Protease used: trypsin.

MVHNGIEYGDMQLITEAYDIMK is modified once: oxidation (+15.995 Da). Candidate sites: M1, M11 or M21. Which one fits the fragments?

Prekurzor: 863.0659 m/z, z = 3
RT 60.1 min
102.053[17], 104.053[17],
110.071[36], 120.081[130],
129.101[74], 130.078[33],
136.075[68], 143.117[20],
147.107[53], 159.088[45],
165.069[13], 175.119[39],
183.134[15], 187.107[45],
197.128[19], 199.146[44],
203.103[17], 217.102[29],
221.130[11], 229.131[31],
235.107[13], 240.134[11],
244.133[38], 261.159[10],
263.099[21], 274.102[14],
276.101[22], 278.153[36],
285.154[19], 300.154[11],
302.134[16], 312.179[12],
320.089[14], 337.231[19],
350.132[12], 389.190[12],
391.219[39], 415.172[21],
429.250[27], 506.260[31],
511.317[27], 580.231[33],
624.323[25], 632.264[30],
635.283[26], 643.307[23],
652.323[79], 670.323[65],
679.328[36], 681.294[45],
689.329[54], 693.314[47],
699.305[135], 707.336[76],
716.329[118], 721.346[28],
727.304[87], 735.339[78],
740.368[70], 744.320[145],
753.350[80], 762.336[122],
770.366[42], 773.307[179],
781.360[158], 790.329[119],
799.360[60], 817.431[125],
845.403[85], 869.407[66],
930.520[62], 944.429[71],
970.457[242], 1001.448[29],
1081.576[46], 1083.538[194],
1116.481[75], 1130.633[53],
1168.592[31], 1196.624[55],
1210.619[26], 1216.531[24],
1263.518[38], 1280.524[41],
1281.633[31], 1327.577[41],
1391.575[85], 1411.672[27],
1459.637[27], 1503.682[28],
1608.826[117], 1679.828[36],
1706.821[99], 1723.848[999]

It is on M11, making the peptide MVHNGIEYGDM[Oxidation]QLITEAYDIMK. M11 accounts for b(6) at 652.323, b(7) at 781.360 and b(10) at 1116.481, which M1 cannot do. Localization to M11 is in line with y(8) at 970.457, y(9) at 1083.538 and b(12) at 1391.575; localization to M21 is not.

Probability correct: 0.99
Peaks accounted for:
  104.05 immonium M
  110.07 immonium H
  129.10 y(1)-18
  136.08 immonium Y
  278.15 y(2)
  285.15 internal NGI
  300.15 internal GIE
  302.13 internal TEA
  320.09 internal GDM[Oxidation]
  350.13 internal EYG
  506.26 y(4)
  632.26 b(11)(2+)
  652.32 b(6)
  740.37 y(6)
  744.32 b(13)-17(2+)
  781.36 b(7)
  869.41 y(7)
  944.43 b(8)
  970.46 y(8)
  1001.45 b(9)
  1083.54 y(9)
  1116.48 b(10)
  1196.62 y(10)
  1263.52 b(11)
  1327.58 b(12)-64
  1391.58 b(12)